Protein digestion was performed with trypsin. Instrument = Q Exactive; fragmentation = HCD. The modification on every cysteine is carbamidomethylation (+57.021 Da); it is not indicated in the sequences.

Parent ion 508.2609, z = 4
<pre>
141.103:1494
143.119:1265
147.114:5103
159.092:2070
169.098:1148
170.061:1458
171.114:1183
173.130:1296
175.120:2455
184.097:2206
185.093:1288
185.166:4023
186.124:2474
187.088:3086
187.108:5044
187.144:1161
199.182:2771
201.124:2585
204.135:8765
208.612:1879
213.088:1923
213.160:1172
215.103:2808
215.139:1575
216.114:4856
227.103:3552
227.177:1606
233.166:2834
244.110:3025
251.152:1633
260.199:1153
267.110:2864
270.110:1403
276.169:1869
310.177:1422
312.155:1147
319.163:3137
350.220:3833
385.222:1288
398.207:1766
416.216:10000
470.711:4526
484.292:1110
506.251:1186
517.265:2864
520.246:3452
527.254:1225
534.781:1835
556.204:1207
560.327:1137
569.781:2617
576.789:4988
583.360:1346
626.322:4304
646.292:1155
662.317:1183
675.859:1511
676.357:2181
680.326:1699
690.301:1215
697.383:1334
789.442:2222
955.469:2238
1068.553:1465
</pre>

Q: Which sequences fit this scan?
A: VIHESSN[+0.9840]LRDVVYTPDGK, very likely, 85%

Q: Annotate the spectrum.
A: y1 (147.114), a2 (185.166), y2-H2O (186.124), y2-NH3 (187.108), y2 (204.135), y4²⁺ (208.612), b2 (213.160), int. PDG (270.110), y3 (319.163), b3 (350.220), int. N[+0.9840]LR (385.222), y4-H2O (398.207), y4 (416.216), int. LRDV (484.292), y5 (517.265), b10²⁺ (576.789), b11²⁺ (626.322), y6-H2O (662.317), b12²⁺ (675.859), b12²⁺+i (676.357), y6 (680.326)

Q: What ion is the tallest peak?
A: m/z 416.216: y4, the last 4 residues (PDGK), charge 1+.

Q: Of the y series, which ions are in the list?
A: y1, y2, y3, y4, y5 and y6.